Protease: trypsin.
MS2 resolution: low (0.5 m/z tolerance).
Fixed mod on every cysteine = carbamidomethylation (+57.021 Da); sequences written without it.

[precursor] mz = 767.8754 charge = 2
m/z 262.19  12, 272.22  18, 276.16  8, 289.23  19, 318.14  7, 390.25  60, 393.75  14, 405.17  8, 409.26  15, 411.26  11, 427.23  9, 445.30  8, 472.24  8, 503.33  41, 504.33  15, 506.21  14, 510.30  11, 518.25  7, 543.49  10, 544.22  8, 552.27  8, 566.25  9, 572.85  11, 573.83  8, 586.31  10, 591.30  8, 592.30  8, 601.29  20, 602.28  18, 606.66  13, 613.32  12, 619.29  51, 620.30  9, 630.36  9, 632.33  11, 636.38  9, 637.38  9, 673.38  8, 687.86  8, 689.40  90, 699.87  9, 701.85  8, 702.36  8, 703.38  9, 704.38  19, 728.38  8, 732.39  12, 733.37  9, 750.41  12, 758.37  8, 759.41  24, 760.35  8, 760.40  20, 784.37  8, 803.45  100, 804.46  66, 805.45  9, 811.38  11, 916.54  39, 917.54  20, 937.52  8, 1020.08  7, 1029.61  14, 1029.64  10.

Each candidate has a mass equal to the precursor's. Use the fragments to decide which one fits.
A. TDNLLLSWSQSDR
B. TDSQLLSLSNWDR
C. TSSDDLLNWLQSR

C, namely TSSDDLLNWLQSR. How many b and y ions match? 1 for A, 1 for B and 14 for C.

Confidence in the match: confident
Peak labels: y2 at 262.19 | b3 at 276.16 | y3 at 390.25 | y4 at 503.33 | y4 isotope at 504.33 | b5 at 506.21 | y9++ at 572.85 | a6 at 591.30 | b6-H2O at 601.29 | b6 at 619.29 | b6 isotope at 620.30 | y10++ at 630.36 | y5 at 689.40 | a7 at 704.38 | b7 at 732.39 | y6 at 803.45 | y6 isotope at 804.46 | y7 at 916.54 | y7 isotope at 917.54 | y8 at 1029.61